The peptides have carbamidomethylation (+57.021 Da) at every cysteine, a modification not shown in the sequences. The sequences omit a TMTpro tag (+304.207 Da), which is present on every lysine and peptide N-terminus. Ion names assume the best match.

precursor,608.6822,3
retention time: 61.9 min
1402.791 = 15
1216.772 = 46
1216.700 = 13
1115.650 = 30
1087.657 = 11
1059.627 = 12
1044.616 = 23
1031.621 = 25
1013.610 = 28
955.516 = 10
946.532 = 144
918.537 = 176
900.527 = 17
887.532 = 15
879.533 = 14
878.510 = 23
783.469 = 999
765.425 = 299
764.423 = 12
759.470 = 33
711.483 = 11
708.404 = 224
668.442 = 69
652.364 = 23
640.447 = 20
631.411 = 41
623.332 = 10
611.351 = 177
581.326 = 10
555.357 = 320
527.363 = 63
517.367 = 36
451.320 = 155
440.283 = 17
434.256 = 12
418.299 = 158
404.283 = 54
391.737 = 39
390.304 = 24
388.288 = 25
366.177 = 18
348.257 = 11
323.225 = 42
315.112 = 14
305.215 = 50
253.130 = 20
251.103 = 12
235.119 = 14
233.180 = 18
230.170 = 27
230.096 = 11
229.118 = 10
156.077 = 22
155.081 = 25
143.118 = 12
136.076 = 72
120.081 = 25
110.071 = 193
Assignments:
451.320 → y1 +K
611.351 → y2 +C
708.404 → y3 +P
765.425 → y4 +G
878.510 → y5 +I
418.299 → b1 +L
555.357 → b2 +H
668.442 → b3 +L
783.469 → b4 +D
946.532 → b5 +Y
390.304 → a1
527.363 → a2
640.447 → a3
918.537 → a5
155.081 → internal-GP
229.118 → internal-LD
315.112 → internal-GPC
366.177 → internal-HLD
110.071 → imm(H)
136.076 → imm(Y)
305.215 → tag ion
Peptide: LHLDYIGPCK [0.99]
Modified residues: only the fixed ones | Chemical formula: C71[13C]14H136N16[15N]4O21S | Calculated mass: 1823.0261 Da | Share of listed intensity explained: 80% | Backbone bonds with an ion: 9 of 9 | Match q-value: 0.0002 | Protein match: SPARC (Sparc, P16975) | Protein's organism: Rattus norvegicus | Residues the ladder does not order: none

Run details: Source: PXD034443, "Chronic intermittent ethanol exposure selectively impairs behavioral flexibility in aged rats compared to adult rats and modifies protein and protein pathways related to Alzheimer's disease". Organism: Rattus norvegicus. Recorded for this sample: material: hippocampus; time: aged (70 weeks old at start); tmt mix: ethanol gavage and water gavage rats; fraction: 12. The peptides result from digestion with trypsin. MS used: Q Exactive HF.